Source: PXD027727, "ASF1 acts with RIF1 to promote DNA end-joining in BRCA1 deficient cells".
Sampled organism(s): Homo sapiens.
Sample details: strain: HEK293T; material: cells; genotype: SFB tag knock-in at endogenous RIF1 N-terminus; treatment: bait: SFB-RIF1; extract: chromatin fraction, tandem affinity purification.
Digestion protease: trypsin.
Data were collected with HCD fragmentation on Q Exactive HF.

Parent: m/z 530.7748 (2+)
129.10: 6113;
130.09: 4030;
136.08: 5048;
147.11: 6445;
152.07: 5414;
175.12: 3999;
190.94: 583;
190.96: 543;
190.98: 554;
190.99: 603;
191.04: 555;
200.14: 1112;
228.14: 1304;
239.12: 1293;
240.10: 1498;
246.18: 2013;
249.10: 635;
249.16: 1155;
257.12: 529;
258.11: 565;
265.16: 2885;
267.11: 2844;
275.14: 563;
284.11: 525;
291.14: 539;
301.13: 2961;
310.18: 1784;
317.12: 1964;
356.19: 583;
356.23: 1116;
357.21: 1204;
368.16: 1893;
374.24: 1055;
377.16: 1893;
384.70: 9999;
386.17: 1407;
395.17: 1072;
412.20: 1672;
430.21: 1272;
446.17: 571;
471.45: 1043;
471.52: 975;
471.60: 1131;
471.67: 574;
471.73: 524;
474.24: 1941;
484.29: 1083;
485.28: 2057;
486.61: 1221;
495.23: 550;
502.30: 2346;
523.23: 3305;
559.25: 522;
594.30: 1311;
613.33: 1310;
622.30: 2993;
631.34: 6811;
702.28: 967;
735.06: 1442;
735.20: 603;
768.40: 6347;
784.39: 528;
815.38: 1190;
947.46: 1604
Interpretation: no peptide assigned